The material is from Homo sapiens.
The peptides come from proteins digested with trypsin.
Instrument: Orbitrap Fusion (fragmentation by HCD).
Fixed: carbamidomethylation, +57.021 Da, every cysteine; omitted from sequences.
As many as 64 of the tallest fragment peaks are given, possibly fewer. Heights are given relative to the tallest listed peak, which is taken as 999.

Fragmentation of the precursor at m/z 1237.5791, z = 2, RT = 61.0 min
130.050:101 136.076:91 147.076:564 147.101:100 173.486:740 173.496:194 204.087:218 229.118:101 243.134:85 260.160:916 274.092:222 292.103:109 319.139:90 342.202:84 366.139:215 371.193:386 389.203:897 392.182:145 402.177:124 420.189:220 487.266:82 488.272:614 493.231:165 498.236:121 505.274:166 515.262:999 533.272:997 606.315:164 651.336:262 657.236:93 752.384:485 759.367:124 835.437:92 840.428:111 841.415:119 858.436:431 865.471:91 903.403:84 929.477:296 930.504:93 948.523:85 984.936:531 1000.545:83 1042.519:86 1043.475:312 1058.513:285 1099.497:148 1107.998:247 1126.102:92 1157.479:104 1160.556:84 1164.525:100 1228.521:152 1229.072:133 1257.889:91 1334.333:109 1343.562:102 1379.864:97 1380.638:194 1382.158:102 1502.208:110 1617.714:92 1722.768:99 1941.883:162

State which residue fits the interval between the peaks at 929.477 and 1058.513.
It works out to 129.036, which fits glutamate (E) (residue mass 129.043).

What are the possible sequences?
GNFTLPEVAECFDEITYVELQ
Est. probability: 0.99

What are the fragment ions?
y1-NH3 = 130.05, immonium Y = 136.08, y1 = 147.08, internal-EV = 229.12, y2-NH3 = 243.13, y2 = 260.16, b3 = 319.14, internal-VEL = 342.20, y3-H2O = 371.19, y3 = 389.20, internal-YVE = 392.18, b4-H2O = 402.18, b4 = 420.19, y4 = 488.27, internal-TYVE = 493.23, a5 = 505.27, b5-H2O = 515.26, b5 = 533.27, y5 = 651.34, y6 = 752.38, b7 = 759.37, b8-H2O = 840.43, b8-NH3 = 841.42, b8 = 858.44, y7 = 865.47, b9 = 929.48, b10 = 1058.51, prec-NH3^2+ = 1229.07, b15 = 1722.77, y16 = 1941.88

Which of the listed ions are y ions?
y1, y2, y3, y4, y5, y6, y7 and y16.

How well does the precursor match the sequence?
A theoretical m/z of 1237.5752 puts the error at +3.1 ppm.

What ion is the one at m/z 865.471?
Ion: y7. m/z: 865.471. Corresponds to the last 7 residues (ITYVELQ), charge 1+.

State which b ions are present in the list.
b3, b4, b5, b7, b8, b9, b10 and b15.